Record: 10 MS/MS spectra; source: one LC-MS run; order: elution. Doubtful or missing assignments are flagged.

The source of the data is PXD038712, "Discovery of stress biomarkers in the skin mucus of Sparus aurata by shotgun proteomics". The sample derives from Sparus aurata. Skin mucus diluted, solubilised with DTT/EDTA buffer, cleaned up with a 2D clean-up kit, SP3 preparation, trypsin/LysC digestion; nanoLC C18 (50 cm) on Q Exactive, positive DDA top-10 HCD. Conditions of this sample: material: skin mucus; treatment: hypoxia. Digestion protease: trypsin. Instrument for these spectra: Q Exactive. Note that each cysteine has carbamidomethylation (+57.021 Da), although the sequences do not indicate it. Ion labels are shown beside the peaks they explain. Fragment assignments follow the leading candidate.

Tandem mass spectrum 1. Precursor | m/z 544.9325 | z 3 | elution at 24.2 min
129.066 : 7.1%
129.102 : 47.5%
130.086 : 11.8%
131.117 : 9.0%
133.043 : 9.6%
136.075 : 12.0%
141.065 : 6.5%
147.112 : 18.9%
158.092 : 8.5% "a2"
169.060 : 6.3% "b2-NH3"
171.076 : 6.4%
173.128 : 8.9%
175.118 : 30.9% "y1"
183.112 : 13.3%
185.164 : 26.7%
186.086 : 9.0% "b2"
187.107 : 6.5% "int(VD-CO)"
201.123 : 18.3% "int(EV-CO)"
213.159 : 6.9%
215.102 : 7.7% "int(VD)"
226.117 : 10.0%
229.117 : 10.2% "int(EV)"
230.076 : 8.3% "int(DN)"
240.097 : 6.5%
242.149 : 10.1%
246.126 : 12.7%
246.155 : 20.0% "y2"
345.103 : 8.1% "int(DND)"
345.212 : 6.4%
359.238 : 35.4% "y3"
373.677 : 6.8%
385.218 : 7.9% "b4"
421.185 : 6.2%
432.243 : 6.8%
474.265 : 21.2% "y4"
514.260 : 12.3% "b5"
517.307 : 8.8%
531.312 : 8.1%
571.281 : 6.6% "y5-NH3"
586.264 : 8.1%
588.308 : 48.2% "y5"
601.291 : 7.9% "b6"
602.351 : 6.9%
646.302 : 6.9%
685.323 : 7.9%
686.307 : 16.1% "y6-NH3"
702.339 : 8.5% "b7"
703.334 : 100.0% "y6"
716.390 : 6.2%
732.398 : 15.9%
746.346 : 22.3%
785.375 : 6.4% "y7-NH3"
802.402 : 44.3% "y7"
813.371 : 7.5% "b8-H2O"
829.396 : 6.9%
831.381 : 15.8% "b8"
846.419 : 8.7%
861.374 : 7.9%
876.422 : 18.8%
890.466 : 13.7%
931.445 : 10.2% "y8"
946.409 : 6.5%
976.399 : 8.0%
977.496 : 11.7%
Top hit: ANKAESTEVDNDLAR (99%)
Precursor error: +0.4 ppm
Observed mass: 1631.776 Da

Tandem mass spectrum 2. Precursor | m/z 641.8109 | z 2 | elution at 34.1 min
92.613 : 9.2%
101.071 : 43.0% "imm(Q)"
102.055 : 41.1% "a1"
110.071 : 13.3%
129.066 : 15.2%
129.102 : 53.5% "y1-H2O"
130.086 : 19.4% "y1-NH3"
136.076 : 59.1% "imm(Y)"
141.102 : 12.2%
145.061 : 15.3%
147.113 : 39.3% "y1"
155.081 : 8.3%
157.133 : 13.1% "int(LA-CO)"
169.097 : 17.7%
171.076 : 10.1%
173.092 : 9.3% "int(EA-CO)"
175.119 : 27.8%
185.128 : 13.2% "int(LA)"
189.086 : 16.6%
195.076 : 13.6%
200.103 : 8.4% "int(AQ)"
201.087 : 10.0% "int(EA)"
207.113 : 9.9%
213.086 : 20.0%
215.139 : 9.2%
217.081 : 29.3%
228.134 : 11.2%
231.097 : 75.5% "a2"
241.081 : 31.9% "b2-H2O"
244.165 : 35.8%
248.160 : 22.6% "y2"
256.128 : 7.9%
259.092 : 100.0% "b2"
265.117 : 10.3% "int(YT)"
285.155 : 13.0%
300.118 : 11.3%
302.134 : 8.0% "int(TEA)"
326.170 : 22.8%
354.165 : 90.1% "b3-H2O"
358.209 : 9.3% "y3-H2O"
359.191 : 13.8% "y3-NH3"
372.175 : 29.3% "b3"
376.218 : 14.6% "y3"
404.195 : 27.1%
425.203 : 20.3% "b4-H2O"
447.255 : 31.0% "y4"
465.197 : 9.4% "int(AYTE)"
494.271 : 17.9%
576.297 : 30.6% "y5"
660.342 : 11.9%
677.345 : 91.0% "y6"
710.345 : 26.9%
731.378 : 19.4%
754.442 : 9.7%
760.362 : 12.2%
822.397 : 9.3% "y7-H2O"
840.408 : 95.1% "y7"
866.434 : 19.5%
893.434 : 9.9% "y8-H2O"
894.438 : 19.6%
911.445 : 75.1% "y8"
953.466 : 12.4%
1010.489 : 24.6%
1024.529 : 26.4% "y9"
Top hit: EELAYTEAQTK (99%)
Precursor error: -1.3 ppm
Observed mass: 1281.607 Da

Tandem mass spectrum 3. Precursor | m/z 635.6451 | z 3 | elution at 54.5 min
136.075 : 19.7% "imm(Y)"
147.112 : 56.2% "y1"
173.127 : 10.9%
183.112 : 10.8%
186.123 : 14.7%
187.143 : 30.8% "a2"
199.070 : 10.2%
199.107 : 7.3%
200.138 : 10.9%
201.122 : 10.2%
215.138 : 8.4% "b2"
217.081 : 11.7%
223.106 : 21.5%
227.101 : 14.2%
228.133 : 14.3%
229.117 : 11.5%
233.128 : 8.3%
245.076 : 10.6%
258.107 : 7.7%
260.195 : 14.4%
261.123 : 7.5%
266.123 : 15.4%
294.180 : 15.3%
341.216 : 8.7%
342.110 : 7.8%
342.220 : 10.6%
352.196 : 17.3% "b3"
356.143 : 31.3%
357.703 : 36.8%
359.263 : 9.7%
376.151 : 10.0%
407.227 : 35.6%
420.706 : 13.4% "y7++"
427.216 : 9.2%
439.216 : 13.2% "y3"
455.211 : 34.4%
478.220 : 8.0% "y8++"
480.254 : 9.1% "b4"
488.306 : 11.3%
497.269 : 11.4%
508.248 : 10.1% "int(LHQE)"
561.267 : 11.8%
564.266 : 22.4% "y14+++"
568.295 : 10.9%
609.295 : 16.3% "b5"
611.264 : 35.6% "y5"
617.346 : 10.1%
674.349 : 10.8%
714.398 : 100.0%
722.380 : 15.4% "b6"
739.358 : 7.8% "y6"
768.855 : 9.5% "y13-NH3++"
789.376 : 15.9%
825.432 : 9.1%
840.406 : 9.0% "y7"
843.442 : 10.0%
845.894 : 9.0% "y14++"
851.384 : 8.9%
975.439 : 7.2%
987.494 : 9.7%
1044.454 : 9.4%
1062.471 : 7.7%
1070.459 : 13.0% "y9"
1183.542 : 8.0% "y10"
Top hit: TLHQEILDDTKGDYEK (99%)
Precursor error: -1.5 ppm
Observed mass: 1903.913 Da
Apparently also in the isolation window: GKVEM(+15.99)IDEGSEPEEVIK (3+), giving b2 186.123, y2 260.195, y3 359.263, y4 488.306, b5 561.267, y5 617.346, b6 674.349, y6 714.398, b7 789.376, y7 843.442, b9 975.439, y9 987.494, b10 1062.471

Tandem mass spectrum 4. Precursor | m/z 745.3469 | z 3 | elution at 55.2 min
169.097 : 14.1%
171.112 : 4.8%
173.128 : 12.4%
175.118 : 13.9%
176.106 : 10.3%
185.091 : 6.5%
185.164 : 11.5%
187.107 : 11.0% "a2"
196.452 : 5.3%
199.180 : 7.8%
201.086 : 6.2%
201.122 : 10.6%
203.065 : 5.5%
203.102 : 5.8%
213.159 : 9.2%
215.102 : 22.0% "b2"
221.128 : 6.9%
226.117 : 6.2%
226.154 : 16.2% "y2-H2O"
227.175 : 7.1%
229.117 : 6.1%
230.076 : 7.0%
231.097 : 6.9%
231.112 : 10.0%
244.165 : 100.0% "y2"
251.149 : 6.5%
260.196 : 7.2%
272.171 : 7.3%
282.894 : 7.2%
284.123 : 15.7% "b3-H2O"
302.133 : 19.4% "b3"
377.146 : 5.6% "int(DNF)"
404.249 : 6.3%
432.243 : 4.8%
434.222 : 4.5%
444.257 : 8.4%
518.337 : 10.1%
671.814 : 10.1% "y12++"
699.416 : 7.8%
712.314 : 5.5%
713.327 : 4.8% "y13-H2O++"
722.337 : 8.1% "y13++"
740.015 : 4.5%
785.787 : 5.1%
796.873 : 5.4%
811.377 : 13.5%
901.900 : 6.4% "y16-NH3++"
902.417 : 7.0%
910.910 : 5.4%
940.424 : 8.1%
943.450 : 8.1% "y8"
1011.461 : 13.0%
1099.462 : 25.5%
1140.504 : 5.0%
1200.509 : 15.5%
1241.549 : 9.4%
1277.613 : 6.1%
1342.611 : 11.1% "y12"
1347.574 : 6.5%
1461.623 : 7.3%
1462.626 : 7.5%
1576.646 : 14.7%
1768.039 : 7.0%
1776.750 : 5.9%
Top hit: VDSIDNFTPSNTPSREDDPK (90%)
Precursor error: +2.4 ppm
Observed mass: 2233.019 Da

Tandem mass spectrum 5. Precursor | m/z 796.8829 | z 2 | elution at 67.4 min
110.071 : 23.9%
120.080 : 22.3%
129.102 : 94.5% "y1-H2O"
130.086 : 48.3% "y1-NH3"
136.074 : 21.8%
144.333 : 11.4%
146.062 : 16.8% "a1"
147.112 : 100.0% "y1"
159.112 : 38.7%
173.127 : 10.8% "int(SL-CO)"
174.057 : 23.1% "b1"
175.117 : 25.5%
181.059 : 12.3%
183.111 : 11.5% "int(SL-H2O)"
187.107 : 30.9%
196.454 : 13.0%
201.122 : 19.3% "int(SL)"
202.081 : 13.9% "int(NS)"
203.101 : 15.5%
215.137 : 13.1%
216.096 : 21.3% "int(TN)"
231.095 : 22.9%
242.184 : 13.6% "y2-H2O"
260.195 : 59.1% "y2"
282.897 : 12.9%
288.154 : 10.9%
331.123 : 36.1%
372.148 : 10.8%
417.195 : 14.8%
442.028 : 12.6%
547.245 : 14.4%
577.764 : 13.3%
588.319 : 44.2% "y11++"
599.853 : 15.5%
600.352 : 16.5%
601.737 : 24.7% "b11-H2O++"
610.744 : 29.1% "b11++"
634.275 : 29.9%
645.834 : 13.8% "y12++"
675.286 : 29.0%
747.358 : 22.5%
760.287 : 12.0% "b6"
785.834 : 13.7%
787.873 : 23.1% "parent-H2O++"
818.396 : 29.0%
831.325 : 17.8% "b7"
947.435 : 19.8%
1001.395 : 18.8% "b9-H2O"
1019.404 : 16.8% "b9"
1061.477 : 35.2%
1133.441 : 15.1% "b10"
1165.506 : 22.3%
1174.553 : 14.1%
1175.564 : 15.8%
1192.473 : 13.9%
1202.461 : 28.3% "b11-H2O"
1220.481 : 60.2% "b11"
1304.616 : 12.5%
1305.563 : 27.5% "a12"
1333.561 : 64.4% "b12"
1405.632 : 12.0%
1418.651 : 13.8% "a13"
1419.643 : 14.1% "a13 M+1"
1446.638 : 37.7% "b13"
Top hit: (+42.01)-MEDGREASTNSLLK (99%)
Precursor error: +0.0 ppm
Observed mass: 1591.751 Da

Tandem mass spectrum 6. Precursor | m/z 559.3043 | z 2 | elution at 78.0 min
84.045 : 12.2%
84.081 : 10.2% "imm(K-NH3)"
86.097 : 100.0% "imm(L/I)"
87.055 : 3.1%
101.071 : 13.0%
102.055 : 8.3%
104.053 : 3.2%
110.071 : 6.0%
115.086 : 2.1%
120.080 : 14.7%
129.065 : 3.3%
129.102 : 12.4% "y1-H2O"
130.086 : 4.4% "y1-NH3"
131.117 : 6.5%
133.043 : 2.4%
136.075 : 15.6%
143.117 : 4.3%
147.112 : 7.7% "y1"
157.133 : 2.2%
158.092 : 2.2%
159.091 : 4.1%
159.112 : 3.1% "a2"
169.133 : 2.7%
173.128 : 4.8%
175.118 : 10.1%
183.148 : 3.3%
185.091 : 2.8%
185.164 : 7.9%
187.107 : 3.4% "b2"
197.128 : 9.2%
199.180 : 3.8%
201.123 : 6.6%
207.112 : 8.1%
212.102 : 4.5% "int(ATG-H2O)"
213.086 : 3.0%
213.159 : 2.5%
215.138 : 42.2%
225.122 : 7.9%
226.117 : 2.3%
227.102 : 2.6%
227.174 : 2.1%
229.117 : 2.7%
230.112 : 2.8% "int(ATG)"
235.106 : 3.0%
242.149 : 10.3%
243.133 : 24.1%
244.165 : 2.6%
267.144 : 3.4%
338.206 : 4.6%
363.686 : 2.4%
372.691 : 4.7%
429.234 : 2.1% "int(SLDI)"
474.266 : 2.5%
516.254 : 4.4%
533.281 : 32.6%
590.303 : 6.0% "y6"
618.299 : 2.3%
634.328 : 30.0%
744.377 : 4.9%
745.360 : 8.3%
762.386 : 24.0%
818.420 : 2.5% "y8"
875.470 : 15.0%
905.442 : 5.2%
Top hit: VSLDIDVATGK (50%)
Observed mass: 1116.594 Da

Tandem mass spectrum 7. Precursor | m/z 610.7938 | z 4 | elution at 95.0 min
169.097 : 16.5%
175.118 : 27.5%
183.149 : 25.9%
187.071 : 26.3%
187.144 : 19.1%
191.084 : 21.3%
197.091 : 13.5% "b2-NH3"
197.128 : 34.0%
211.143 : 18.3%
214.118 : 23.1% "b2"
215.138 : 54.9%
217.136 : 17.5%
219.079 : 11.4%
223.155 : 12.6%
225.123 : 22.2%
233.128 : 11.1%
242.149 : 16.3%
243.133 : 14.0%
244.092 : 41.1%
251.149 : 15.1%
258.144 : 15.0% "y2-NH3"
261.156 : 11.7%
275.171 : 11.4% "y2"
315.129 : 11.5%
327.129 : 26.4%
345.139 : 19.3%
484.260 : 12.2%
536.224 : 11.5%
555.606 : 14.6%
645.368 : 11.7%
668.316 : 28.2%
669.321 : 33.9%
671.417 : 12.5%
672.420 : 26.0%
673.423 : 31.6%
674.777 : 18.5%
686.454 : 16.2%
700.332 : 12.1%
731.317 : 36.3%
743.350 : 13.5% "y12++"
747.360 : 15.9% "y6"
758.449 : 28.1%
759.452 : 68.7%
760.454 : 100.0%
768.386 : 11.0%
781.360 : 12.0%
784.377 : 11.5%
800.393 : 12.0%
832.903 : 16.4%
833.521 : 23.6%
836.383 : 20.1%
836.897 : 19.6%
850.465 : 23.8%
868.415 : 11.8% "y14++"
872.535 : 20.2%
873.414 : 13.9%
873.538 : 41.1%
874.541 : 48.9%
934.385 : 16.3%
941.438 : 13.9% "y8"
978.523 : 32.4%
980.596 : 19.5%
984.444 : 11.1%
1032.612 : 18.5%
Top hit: VNEAYQHLFHM(+15.99)LGHSQQEQK (90%)
Precursor error: +2.9 ppm
Observed mass: 2439.146 Da

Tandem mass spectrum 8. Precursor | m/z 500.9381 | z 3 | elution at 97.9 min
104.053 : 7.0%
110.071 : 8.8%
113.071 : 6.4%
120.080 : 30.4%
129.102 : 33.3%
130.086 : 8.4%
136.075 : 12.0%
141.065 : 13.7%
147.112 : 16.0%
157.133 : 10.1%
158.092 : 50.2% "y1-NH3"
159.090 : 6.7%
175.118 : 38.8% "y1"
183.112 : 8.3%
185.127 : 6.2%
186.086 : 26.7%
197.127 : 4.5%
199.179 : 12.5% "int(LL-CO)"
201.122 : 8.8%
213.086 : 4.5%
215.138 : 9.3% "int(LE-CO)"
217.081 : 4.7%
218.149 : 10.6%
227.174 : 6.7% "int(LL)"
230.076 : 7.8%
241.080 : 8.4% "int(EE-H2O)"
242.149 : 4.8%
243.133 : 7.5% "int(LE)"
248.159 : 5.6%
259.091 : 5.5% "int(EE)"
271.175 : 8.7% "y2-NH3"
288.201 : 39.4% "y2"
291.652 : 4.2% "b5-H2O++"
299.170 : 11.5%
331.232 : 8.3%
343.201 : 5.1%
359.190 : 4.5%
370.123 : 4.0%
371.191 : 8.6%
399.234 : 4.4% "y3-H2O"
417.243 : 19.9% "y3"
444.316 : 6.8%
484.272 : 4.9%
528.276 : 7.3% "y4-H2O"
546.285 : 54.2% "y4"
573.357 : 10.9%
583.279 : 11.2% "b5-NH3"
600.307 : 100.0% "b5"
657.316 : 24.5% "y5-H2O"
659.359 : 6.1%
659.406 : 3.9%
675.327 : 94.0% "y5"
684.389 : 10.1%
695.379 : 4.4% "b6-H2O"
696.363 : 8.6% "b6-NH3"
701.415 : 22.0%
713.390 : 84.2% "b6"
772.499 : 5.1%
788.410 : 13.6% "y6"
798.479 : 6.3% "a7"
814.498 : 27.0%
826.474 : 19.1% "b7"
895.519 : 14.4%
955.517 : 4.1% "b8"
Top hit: NTRIDLLEEELR (99%)
Precursor error: -1.3 ppm
Observed mass: 1499.792 Da
Apparently also in the isolation window: NALQELLAK (2+), giving y1 147.112, b2 186.086, y2 218.149, b3 299.170, y3 331.232, y4 444.316, y5 573.357, y6 701.415, y7 814.498

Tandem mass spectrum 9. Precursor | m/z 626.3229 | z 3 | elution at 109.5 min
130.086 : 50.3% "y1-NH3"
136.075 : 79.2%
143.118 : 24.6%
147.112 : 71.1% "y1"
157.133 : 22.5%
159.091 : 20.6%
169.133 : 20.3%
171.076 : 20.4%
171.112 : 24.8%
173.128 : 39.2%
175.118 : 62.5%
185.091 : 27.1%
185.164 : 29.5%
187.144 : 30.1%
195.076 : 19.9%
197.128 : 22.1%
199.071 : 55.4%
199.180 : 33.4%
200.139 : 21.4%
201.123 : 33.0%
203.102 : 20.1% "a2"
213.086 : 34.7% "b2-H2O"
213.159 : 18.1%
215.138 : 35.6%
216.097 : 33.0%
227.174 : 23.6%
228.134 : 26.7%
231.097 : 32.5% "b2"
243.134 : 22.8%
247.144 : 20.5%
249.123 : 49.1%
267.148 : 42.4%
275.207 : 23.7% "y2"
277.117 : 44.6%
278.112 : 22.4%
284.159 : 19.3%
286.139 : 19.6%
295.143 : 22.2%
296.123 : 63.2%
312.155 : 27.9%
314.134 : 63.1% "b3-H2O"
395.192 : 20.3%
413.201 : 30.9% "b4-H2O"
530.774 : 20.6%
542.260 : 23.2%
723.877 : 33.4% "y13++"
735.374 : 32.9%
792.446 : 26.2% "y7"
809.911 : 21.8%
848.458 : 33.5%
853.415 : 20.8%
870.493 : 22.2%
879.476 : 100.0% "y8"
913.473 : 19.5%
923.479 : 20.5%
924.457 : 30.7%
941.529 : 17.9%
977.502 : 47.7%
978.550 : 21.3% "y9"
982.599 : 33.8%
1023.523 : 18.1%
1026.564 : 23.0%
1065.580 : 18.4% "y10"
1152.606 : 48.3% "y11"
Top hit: (+42.01)-STTVFFSSVSSSTEIKK (99%)
Precursor error: +0.2 ppm
Observed mass: 1875.947 Da

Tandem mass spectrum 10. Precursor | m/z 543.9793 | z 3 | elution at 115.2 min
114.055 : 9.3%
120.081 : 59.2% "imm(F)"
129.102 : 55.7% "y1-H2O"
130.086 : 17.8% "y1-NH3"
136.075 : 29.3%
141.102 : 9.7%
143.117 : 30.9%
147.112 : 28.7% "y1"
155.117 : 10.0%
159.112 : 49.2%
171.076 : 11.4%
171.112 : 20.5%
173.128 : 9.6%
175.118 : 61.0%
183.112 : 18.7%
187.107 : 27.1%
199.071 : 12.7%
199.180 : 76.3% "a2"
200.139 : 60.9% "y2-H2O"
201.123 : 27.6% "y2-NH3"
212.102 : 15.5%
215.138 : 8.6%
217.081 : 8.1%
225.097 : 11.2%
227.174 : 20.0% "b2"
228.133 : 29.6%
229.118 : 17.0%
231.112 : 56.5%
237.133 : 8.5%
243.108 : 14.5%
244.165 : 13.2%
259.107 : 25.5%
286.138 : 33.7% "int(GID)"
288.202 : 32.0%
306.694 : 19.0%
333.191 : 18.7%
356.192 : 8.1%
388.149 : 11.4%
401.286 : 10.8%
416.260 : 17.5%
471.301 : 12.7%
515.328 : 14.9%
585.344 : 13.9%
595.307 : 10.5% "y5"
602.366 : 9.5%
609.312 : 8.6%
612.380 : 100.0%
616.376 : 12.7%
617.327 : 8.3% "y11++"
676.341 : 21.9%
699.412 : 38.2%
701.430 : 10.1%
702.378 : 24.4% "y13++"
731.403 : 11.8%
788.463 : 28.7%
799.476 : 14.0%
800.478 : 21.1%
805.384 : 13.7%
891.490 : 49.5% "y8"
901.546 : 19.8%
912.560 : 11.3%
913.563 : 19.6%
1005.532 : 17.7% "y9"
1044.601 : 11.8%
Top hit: IIGIDLNPAKFETAK (90%)
Precursor error: +1.4 ppm
Observed mass: 1628.916 Da